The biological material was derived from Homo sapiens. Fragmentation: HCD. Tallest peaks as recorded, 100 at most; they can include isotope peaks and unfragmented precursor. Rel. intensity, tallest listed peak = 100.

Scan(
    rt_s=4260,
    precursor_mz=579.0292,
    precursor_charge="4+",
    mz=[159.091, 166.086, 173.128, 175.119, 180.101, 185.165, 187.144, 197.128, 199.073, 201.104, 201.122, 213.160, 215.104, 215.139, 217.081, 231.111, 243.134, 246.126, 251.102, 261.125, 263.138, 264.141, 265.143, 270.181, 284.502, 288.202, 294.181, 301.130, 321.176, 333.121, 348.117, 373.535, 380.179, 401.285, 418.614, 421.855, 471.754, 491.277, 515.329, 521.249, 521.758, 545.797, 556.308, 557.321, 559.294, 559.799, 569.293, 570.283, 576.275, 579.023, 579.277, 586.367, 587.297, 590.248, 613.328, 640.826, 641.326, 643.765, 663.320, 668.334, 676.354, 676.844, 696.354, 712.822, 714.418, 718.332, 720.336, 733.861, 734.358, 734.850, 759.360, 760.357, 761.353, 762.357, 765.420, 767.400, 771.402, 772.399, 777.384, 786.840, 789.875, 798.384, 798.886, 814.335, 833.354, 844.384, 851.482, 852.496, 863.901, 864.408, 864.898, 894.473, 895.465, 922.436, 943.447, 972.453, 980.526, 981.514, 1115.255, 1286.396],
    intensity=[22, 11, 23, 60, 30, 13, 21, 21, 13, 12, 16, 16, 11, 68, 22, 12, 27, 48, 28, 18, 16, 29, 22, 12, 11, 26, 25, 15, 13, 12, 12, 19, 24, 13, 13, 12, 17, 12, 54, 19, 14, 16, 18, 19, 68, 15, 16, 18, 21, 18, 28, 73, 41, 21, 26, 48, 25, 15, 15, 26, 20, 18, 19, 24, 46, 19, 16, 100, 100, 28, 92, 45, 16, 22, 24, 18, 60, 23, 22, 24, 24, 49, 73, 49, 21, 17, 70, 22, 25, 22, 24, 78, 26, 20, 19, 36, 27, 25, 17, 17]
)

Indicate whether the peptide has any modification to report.
None.

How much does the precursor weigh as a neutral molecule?
Taking the proton mass 1.00728 off the m/z and then multiplying by 4 gives 2312.088 Da.

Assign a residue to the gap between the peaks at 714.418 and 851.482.
The match is histidine (H): gap 137.064, residue mass 137.059.

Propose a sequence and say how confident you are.
1. KLESEMEDAYHEHQANLLR | near certain

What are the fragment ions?
y1 (175.119), y7^3 (284.502), y2 (288.202), y3 (401.285), y4 (515.329), y9^2 (559.294), y9^2 isotope (559.799), b5-H2O (569.293), b5-NH3 (570.283), y14^3 (576.275), prec^4 (579.023), prec^4 isotope (579.277), y5 (586.367), b5 (587.297), b10-NH3^2 (590.248), y10^2 (640.826), y10^2 isotope (641.326), y11^2 (676.354), y6 (714.418), b6 (718.332), y12^2 (733.861), y12^2 isotope (734.358), y13-NH3^2 (789.875), y13^2 (798.384), y13^2 isotope (798.886), y7 (851.482), y14^2 (863.901), y14^2 isotope (864.408), y8 (980.526)